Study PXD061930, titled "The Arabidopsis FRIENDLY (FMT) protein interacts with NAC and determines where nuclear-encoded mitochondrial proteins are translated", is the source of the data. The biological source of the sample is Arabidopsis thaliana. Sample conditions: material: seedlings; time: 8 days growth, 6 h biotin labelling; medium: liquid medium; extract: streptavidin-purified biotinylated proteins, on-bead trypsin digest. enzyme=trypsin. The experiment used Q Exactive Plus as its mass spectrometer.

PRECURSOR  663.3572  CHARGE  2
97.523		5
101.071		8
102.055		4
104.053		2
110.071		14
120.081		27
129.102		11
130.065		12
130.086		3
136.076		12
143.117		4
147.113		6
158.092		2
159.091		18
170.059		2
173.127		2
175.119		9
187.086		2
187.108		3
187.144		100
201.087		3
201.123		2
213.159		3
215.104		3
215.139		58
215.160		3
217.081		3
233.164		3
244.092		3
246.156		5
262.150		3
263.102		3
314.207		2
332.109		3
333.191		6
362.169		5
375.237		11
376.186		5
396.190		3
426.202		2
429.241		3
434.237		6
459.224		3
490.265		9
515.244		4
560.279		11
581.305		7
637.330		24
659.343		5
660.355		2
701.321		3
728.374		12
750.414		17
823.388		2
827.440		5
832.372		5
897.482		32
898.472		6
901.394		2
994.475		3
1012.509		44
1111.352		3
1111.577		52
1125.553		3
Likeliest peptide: TLVDFLFDLSR
Est. probability: 99%
Modifications: none
Chemical formula: C62H96N14O18
Monoisotopic mass: 1324.7027 Da
Mass error: -2.2 ppm
Backbone bonds with an ion: 9 of 10
Annotated peaks: 120.081 [imm(F)] | 158.092 [y1-NH3] | 173.127 [internal LS-CO] | 175.119 [y1] | 187.108 [internal VD-CO] | 187.144 [a2] | 201.123 [internal LS] | 213.159 [internal LV] | 215.104 [internal VD] | 215.139 [b2] | 262.150 [y2] | 263.102 [internal DF] | 314.207 [b3] | 362.169 [internal VDF] | 375.237 [y3] | 376.186 [internal DFL] | 490.265 [y4] | 637.330 [y5] | 750.414 [y6] | 897.482 [y7] | 1012.509 [y8] | 1111.577 [y9]